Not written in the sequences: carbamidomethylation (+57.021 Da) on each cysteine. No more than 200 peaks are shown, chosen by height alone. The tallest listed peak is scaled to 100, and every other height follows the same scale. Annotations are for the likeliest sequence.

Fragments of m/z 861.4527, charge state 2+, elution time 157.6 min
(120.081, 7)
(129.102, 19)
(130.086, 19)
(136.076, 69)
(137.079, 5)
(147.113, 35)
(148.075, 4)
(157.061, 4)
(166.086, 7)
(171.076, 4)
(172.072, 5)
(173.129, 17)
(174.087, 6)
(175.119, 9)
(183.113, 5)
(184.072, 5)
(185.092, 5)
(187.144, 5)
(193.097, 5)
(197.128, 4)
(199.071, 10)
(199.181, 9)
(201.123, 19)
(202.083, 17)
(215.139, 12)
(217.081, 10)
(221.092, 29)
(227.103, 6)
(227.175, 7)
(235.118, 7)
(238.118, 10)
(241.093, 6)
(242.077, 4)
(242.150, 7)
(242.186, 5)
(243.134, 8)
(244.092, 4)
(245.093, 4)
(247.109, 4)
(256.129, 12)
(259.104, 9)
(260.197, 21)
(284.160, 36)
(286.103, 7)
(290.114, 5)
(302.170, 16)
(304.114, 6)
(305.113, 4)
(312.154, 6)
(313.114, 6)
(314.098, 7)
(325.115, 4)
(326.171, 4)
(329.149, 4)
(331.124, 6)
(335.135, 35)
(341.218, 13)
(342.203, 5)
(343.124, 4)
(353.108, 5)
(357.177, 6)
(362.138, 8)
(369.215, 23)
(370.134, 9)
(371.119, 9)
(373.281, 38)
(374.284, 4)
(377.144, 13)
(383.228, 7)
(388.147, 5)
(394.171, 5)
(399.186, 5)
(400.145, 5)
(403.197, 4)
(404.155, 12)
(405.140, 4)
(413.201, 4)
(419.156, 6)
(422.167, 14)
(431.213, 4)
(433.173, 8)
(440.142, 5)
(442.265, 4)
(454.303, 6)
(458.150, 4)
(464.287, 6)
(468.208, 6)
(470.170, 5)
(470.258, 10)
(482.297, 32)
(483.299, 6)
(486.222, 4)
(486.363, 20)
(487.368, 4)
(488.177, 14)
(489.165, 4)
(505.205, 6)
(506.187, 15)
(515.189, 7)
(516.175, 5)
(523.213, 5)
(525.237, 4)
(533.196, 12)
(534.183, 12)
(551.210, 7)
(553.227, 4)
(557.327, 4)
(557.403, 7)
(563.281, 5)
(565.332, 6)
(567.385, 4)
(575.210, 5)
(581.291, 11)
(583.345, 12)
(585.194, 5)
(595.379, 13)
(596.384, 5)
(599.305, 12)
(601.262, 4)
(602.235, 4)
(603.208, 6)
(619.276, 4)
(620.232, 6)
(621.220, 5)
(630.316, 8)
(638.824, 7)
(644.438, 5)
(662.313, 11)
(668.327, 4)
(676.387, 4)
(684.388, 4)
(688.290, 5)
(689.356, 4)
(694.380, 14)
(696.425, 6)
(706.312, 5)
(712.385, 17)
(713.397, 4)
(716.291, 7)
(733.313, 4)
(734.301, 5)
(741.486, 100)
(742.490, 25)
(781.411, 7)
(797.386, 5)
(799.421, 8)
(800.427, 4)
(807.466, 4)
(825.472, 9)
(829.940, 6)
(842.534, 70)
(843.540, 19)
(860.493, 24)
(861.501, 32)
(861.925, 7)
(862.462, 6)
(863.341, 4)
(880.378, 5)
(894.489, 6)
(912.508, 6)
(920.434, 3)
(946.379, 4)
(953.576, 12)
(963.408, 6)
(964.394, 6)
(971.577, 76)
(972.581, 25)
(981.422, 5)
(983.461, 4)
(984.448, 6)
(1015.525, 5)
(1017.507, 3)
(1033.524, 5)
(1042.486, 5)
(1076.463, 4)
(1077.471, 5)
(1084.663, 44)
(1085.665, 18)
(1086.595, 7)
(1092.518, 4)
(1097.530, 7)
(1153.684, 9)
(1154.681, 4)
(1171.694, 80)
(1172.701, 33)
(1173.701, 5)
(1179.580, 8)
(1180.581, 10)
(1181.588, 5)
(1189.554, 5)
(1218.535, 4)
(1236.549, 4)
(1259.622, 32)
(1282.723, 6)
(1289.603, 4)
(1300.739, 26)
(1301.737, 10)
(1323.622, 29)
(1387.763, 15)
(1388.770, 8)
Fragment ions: 147.113 is y(1) +K; 260.197 is y(2) +I; 373.281 is y(3) +L; 486.363 is y(4) +I; 557.403 is y(5) +A; 644.438 is y(6) +S; 741.486 is y(7) +P; 842.534 is y(8) +T; 971.577 is y(9) +E; 1084.663 is y(10) +L; 1171.694 is y(11) +S; 1300.739 is y(12) +E; 1387.763 is y(13) +S; 221.092 is b(2) +YG; 335.135 is b(3) +N; 422.167 is b(4) +S; 551.210 is b(5) +E; 981.422 is b(9); 129.102 is y(1)-H2O; 130.086 is y(1)-NH3; 242.186 is y(2)-H2O; 1153.684 is y(11)-H2O; 1282.723 is y(12)-H2O; 404.155 is b(4)-H2O; 405.140 is b(4)-NH3; 533.196 is b(5)-H2O; 534.183 is b(5)-NH3; 620.232 is b(6)-H2O; 621.220 is b(6)-NH3; 733.313 is b(7)-H2O; 734.301 is b(7)-NH3; 863.341 is b(8)-NH3; 963.408 is b(9)-H2O; 964.394 is b(9)-NH3; 1218.535 is b(12)-H2O; 193.097 is a(2); 394.171 is a(4); 523.213 is a(5); 172.072 is int GN; 173.129 is int SL-CO; 174.087 is int NS-CO; 183.113 is int SL-H2O; 184.072 is int NS-H2O; 185.092 is int PS; 199.071 is int SE-H2O; 199.181 is int IL-CO; 201.123 is int SL; 202.083 is int NS; 215.139 is int LE-CO; 217.081 is int SE; 227.175 is int IL; 238.118 is int PSA-H2O; 241.093 is int GNS-H2O; 243.134 is int LE; 256.129 is int PSA; 259.104 is int GNS; 286.103 is int SES-H2O; 304.114 is int SES; 313.114 is int NSE-H2O; 331.124 is int NSE; 357.177 is int TPSA; 369.215 is int PSAI; 388.147 is int GNSE; 431.213 is int SLET; 482.297 is int PSAIL; 595.379 is int PSAILI; 136.076 is Imm-Y; 137.079 is Imm-Y isotope; 374.284 is y(3) isotope; 483.299 is int PSAIL isotope; 487.368 is y(4) isotope; 596.384 is int PSAILI isotope; 742.490 is y(7) isotope; 843.540 is y(8) isotope; 972.581 is y(9) isotope; 1085.665 is y(10) isotope; 1154.681 is y(11)-H2O isotope; 1172.701 is y(11) isotope; 1173.701 is y(11) 2nd isotope; 1301.737 is y(12) isotope; 1388.770 is y(13) isotope
Sequence: YGNSESLETPSAILIK
ID confidence: 0.99
Chemical formula: C76H124N18O27 | Monoisotopic mass: 1720.8883 Da | Precursor error: +1.5 ppm | Matched intensity: 60% | Bond coverage: 14 of 15 | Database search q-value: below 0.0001 | Species: Danio rerio

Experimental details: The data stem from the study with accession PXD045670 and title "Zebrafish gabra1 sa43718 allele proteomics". The sample under study is from Danio rerio. Recorded for this sample: material: whole brain homogenate. The sample was digested using trypsin. Spectra were acquired on Q Exactive.